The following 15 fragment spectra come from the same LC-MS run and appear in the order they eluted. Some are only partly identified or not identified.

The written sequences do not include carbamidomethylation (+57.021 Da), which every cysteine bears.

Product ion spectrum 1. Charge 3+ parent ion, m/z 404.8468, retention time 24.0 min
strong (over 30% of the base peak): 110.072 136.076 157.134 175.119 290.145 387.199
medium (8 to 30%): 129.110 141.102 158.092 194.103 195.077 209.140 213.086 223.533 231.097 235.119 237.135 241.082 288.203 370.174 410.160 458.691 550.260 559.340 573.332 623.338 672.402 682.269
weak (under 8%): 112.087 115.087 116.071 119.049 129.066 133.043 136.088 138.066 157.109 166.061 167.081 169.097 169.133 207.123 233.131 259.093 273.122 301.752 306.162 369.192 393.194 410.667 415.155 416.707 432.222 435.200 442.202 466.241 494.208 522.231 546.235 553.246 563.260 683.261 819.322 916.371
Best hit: GAPAPHCEMSR (confidence 99%)
Theoretical neutral mass: 1211.5176 Da; Protein match: Tapasin (TAPBP, O15533); Measured neutral mass: 1211.519 Da; Residues the ladder does not order: G1-A2, M9-S10
Assignments: 175.119 y1, 393.194 y3, 522.231 y4, 682.269 y5, 819.322 y6, 410.160 y6^2, 916.371 y7, 458.691 y7^2, 494.208 y8^2, 129.066 b2, 410.667 b8^2, 157.109 y1-H2O, 158.092 y1-NH3, 110.072 immonium H, 112.087 immonium R-NH3, 133.043 immonium C(cam)

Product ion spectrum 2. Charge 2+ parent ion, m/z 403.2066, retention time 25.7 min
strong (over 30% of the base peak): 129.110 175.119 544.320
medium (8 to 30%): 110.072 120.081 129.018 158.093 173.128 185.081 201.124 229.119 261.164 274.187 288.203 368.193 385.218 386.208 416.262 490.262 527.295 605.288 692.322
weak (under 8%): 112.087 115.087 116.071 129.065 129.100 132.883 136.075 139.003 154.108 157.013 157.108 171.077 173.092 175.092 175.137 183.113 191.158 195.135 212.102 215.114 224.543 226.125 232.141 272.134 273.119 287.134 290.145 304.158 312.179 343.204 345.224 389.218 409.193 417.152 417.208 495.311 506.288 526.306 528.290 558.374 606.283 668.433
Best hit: LSDTVDR (confidence 99%)
Theoretical neutral mass: 804.3977 Da; Measured neutral mass: 804.399 Da; Residues the ladder does not order: none
Assignments: 175.119 y1, 290.145 y2, 389.218 y3, 490.262 y4, 605.288 y5, 692.322 y6, 201.124 b2, 157.108 y1-H2O, 158.093 y1-NH3, 272.134 y2-H2O, 273.119 y2-NH3, 183.113 b2-H2O, 173.128 a2, 112.087 immonium R-NH3

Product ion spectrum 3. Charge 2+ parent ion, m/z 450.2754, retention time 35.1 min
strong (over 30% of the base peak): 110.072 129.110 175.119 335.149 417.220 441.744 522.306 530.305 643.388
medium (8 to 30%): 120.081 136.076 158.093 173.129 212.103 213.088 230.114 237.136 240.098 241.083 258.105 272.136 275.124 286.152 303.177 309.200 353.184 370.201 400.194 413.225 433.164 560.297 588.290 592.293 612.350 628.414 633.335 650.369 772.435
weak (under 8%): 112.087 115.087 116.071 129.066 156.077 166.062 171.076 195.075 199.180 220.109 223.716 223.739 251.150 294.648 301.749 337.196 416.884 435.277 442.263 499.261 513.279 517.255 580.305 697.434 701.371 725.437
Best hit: RDVQLIR (confidence 80%) / RNELVIR (confidence 10%)
The evidence is split between these peptides.
Measured neutral mass: 898.536 Da
Assignments, assuming the first: 175.119 y1, 628.414 y5, 272.136 b2, 499.261 b4, 612.350 b5, 725.437 b6, 158.093 y1-NH3, 697.434 a6, 112.087 immonium R-NH3

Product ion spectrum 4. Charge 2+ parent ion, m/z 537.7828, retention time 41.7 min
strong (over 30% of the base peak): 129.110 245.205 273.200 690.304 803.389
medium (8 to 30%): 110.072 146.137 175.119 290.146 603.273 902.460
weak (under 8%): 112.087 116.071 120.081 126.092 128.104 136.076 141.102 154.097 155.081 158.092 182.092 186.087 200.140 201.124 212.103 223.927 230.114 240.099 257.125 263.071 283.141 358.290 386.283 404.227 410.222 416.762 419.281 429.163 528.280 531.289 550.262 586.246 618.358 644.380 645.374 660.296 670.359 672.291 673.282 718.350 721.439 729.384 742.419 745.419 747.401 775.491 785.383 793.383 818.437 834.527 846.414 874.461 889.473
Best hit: ANAAETISAAR (confidence 90%)
Theoretical neutral mass: 1073.5465 Da; Protein match: Gamma-aminobutyric acid receptor subunit alpha-4 (GABRA4, P48169); Measured neutral mass: 1073.551 Da; Residues the ladder does not order: A1-N2, T6-I7, S8-A10
Assignments: 175.119 y1, 404.227 y4, 618.358 y6, 747.401 y7, 818.437 y8, 889.473 y9, 186.087 b2, 257.125 b3, 729.384 y7-H2O, 240.099 b3-NH3, 158.092 a2, 112.087 immonium R-NH3

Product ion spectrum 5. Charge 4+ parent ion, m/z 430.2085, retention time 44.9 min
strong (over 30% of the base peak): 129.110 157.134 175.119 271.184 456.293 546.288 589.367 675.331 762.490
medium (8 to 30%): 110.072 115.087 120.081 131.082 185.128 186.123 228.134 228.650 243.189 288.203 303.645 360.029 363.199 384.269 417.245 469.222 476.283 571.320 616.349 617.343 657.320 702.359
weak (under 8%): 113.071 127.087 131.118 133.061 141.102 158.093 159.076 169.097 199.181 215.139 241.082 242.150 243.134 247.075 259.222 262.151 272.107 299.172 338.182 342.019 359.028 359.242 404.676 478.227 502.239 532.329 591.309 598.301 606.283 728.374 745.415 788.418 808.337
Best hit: NVQRPESVSDHMYR (confidence 90%)
Theoretical neutral mass: 1716.8002 Da; Protein match: 5'-deoxynucleotidase HDDC2 (HDDC2, Q7Z4H3); Measured neutral mass: 1716.805 Da; Residues the ladder does not order: N1-V2, Q3-V8, S9-D10
Assignments: 175.119 y1, 338.182 y2, 469.222 y3, 606.283 y4, 303.645 y4^2, 808.337 y6, 404.676 y6^2, 502.239 y12^3, 158.093 y1-NH3, 186.123 a2, 110.072 immonium H

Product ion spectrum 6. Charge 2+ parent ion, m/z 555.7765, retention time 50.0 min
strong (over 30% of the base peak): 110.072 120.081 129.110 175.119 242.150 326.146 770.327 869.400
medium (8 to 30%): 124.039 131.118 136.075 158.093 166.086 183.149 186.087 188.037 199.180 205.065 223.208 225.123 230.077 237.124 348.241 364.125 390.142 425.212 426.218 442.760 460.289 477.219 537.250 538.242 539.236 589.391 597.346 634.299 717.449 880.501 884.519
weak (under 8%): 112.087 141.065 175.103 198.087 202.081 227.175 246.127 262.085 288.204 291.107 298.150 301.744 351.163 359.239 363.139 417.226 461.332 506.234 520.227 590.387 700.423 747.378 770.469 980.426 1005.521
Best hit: IQVSEESYR (confidence 99%)
Theoretical neutral mass: 1109.5353 Da; Protein match: Adenylate cyclase type 9 (ADCY9, O60503); Measured neutral mass: 1109.538 Da; Residues the ladder does not order: I1-Q2, S4-E6, S7-Y8
Assignments: 175.119 y1, 425.212 y3, 770.327 y6, 869.400 y7, 242.150 b2, 158.093 y1-NH3, 980.426 y8-NH3, 225.123 b2-NH3, 112.087 immonium R-NH3, 136.075 immonium Y

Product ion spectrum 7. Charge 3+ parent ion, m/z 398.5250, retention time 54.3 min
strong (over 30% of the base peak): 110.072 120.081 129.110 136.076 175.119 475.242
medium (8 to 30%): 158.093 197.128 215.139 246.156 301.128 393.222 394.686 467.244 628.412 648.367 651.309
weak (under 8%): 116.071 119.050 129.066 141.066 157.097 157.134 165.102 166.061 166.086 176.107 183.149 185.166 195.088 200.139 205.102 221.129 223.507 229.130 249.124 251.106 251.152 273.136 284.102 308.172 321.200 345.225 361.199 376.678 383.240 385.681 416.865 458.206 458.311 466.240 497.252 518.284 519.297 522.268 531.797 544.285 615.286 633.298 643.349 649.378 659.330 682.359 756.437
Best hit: ELYHEEFAR (confidence 99%)
Theoretical neutral mass: 1192.5513 Da; Protein match: Scinderin (SCIN, Q9Y6U3); Measured neutral mass: 1192.553 Da; Residues the ladder does not order: E1-Y3
Assignments: 175.119 y1, 246.156 y2, 393.222 y3, 522.268 y4, 651.309 y5, 394.686 y6^2, 158.093 y1-NH3, 229.130 y2-NH3, 633.298 y5-H2O, 385.681 y6-H2O^2, 215.139 a2, 273.136 internal-YH-CO, 301.128 internal-YH, 110.072 immonium H, 120.081 immonium F, 136.076 immonium Y

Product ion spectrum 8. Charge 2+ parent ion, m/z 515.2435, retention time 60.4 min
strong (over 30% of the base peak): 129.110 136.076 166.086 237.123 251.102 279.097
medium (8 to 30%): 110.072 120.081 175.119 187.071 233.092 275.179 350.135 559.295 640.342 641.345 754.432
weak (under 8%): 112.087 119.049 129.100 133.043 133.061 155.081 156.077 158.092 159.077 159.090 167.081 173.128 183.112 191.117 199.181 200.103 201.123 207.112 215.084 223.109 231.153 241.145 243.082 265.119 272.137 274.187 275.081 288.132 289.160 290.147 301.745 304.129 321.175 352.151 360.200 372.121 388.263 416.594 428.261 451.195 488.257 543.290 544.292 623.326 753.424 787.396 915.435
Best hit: (-17.03)-QMEVAQANR (confidence 90%)
Theoretical neutral mass: 1028.4709 Da; Protein match: Dynactin subunit 1 (DCTN1, Q14203); Measured neutral mass: 1028.472 Da; Residues the ladder does not order: Q1-M2
Assignments: 175.119 y1, 289.160 y2, 360.200 y3, 488.257 y4, 559.295 y5, 787.396 y7, 243.082 b2, 372.121 b3, 158.092 y1-NH3, 272.137 y2-NH3, 641.345 y6-NH3, 321.175 y6-NH3^2, 215.084 a2, 112.087 immonium R-NH3

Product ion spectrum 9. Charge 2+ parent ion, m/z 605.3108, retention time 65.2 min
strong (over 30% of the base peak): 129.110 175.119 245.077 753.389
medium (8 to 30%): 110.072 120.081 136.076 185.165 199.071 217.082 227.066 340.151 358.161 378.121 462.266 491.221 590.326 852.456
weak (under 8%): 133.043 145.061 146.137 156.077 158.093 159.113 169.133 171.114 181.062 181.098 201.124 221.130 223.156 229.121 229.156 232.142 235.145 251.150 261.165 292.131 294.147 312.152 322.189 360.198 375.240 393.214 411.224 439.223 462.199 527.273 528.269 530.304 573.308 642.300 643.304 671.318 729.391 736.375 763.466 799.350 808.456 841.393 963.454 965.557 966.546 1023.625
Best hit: EDLVYQSTVR (confidence 99%)
Theoretical neutral mass: 1208.6037 Da; Protein match: Immunoglobulin superfamily member 21 (IGSF21, Q96ID5); Measured neutral mass: 1208.607 Da; Residues the ladder does not order: E1-D2, S7-V9
Assignments: 175.119 y1, 462.266 y4, 590.326 y5, 753.389 y6, 852.456 y7, 245.077 b2, 358.161 b3, 158.093 y1-NH3, 227.066 b2-H2O, 340.151 b3-H2O, 439.223 b4-H2O, 217.082 a2, 201.124 internal-TV, 292.131 internal-YQ, 136.076 immonium Y

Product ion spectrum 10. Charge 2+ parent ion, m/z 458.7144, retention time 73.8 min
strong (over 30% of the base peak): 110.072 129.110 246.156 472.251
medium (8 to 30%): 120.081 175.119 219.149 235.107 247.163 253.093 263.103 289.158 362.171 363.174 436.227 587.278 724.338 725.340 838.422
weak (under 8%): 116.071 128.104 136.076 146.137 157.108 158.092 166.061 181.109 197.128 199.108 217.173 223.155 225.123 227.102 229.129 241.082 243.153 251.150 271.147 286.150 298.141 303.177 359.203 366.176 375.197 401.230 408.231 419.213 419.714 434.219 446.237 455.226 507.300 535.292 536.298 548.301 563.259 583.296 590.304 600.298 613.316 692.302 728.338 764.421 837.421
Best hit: (-17.03)-QIEEMQR (confidence 90%)
Theoretical neutral mass: 915.4120 Da; Protein match: Exostosin-2 (EXT2, Q93063); Measured neutral mass: 915.414 Da; Residues the ladder does not order: Q1-I2
Assignments: 175.119 y1, 303.177 y2, 434.219 y3, 563.259 y4, 692.302 y5, 225.123 b2, 157.108 y1-H2O, 158.092 y1-NH3, 286.150 y2-NH3, 197.128 a2

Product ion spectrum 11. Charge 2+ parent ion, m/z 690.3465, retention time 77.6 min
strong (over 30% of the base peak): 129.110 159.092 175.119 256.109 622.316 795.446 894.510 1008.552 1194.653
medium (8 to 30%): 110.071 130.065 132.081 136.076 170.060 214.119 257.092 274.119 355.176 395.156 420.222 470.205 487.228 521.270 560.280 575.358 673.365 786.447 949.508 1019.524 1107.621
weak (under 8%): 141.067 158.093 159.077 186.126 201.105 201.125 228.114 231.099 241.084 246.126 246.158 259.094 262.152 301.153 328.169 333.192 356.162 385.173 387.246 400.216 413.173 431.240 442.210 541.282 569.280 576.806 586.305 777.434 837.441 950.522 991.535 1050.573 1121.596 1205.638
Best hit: EEATYLLEQQR (confidence 99%)
Theoretical neutral mass: 1378.6729 Da; Protein match: Kinesin-like protein KIF1A (KIF1A, Q12756); Measured neutral mass: 1378.678 Da; Residues the ladder does not order: none
Assignments: 175.119 y1, 431.240 y3, 560.280 y4, 673.365 y5, 786.447 y6, 949.508 y7, 1050.573 y8, 1121.596 y9, 259.094 b2, 158.093 y1-NH3, 241.084 b2-H2O, 413.173 b4-H2O, 231.099 a2, 136.076 immonium Y

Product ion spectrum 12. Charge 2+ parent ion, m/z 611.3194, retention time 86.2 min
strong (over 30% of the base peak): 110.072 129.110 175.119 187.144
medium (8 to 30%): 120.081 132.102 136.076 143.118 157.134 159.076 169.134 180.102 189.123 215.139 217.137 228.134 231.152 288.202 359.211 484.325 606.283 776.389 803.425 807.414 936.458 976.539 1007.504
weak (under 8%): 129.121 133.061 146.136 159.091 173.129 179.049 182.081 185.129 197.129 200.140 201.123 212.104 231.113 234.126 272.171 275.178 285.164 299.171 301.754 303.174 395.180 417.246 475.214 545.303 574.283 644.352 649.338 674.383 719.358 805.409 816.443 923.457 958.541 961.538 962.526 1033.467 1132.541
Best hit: TLAEYCPVLR (confidence 99%)
Theoretical neutral mass: 1220.6223 Da; Protein match: F-box/LRR-repeat protein 15 (FBXL15, Q9H469); Measured neutral mass: 1220.624 Da; Residues the ladder does not order: T1-L2, P7-V8
Assignments: 175.119 y1, 288.202 y2, 484.325 y4, 644.352 y5, 807.414 y6, 936.458 y7, 1007.504 y8, 215.139 b2, 197.129 b2-H2O, 187.144 a2, 136.076 immonium Y

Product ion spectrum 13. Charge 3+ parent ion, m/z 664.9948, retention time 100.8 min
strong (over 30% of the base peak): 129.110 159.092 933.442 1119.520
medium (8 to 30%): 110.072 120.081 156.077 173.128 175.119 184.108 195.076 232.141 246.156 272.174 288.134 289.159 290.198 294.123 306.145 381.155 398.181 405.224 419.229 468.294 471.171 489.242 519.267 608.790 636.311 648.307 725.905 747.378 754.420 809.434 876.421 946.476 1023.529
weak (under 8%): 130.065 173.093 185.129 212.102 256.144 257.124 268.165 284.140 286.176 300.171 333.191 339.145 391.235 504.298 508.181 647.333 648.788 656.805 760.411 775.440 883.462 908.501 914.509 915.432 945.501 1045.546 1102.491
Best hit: LWAPEEDPATEGGATPVPR (confidence 90%)
Theoretical neutral mass: 1991.9589 Da; Protein match: Capping protein, Arp2/3 and myosin-I linker protein 2 (CARMIL2, Q6F5E8); Measured neutral mass: 1991.963 Da; Residues the ladder does not order: L1-W2, A3-T10, G12-T15, P16-V17
Assignments: 175.119 y1, 272.174 y2, 468.294 y4, 754.420 y8, 883.462 y9, 300.171 b2, 519.267 y11-H2O^2, 159.092 immonium W
Probably co-isolated: NPWGEVEWTGR/2 at m/z 665.81, with 212.102 b2, 232.141 y2, 398.181 b3, 648.307 y5, 747.378 y6, 876.421 y7, 933.442 y8, 1119.520 y9

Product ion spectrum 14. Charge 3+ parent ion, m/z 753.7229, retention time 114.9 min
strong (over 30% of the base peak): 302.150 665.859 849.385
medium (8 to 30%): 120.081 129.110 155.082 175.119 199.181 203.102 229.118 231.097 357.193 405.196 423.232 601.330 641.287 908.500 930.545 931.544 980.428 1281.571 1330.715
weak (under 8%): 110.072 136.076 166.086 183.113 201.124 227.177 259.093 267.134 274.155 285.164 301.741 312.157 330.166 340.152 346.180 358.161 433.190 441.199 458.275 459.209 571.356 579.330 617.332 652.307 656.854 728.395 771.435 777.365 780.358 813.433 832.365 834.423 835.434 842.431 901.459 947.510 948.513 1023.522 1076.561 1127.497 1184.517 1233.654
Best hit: TEVEVEELPPIDHGIPITDR (confidence 99%)
Theoretical neutral mass: 2258.1430 Da; Protein match: Protein IMPACT (IMPACT, Q9P2X3); Measured neutral mass: 2258.147 Da; Residues the ladder does not order: T1-E2, V5-L8, P10-I11, G14-I15, P16-D19
Assignments: 175.119 y1, 601.330 y5, 771.435 y7, 908.500 y8, 1023.522 y9, 1233.654 y11, 617.332 y11^2, 1330.715 y12, 665.859 y12^2, 231.097 b2, 330.166 b3, 459.209 b4, 656.854 y12-H2O^2, 312.157 b3-H2O, 441.199 b4-H2O, 203.102 a2, 340.152 internal-EVE-H2O, 358.161 internal-EVE, 110.072 immonium H

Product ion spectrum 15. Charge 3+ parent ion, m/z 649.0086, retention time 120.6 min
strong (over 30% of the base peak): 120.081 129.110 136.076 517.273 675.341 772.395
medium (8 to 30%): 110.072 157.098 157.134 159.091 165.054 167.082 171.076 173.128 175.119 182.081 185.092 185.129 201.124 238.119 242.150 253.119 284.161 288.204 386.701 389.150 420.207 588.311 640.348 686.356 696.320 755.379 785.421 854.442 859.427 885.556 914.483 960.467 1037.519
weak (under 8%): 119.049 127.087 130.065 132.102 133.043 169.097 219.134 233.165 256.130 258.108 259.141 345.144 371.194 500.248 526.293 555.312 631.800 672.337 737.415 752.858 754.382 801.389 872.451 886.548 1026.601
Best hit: LAIQEMVSLTSPSAPASSR (confidence 99%)
Theoretical neutral mass: 1943.9986 Da; Protein match: Liprin-alpha-3 (PPFIA3, O75145); Measured neutral mass: 1944.004 Da; Residues the ladder does not order: L1-A2, I3-E5, P15-S18
Assignments: 175.119 y1, 517.273 y5, 259.141 y5^2, 588.311 y6, 675.341 y7, 772.395 y8, 386.701 y8^2, 859.427 y9, 960.467 y10, 185.129 b2, 555.312 b5, 686.356 b6, 785.421 b7, 872.451 b8, 500.248 y5-NH3, 754.382 y8-H2O, 854.442 b8-H2O, 157.134 a2, 157.098 internal-SP-CO, 167.082 internal-SP-H2O, 169.097 internal-AP, 173.128 internal-SL-CO, 185.092 internal-SP, 201.124 internal-SL, 238.119 internal-PSA-H2O, 242.150 internal-IQ, 256.130 internal-PSA, 258.108 internal-QE, 371.194 internal-IQE, 389.150 internal-QEM

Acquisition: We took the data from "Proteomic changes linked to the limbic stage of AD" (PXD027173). Species of origin: Homo sapiens. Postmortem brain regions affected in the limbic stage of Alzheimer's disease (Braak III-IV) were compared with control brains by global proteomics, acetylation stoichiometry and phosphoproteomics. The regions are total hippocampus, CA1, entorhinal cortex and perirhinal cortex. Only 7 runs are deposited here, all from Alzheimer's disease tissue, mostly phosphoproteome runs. Proteins were proteolysed with trypsin. The fragmentation method was HCD, and the measurements were made on Q Exactive HF.